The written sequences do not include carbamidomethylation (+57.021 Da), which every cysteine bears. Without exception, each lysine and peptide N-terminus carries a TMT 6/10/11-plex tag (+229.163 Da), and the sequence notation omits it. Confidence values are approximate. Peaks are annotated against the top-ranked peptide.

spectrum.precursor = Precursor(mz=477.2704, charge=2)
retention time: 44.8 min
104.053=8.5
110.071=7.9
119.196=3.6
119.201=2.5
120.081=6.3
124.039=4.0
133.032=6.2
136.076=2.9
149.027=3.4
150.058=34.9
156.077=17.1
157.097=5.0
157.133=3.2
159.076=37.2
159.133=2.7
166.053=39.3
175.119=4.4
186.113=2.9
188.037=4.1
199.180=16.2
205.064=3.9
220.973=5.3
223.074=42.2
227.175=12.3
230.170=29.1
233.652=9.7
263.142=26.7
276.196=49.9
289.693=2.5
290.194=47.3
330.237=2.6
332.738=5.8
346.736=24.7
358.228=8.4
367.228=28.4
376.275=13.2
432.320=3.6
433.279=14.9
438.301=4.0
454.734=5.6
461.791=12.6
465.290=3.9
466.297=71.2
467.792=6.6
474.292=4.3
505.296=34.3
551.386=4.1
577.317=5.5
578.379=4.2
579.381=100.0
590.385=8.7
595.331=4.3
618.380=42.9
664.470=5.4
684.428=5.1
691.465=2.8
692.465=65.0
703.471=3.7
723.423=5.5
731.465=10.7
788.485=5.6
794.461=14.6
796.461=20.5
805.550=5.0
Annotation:
imm M	104.053
imm F	120.081
y2-CH4SO	159.076
y1	166.053
y2-H2O	205.064
y2	223.074
cleaved tag	230.170
a2	330.237
b2	358.228
b3	505.296
a4	590.385
b4	618.380
a5	703.471
b5	731.465
b6	788.485
Possible identities:
1) GAFLLGM[+15.9949]	very high
Modifications: oxidation on M7 | Formula: C41[13C]4H73N8[15N]O11S | Monoisotopic mass: 952.5255 Da | Share of listed intensity explained: 28% | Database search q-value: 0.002 | Precursor neutral mass: 952.526 Da

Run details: The biological source of the sample is Oceanidesulfovibrio marinus. Recorded for this sample: run type: fraction series; strain: CS1; material: cells. The peptides result from digestion with trypsin. Instrument: Q Exactive Plus (fragmentation by HCD).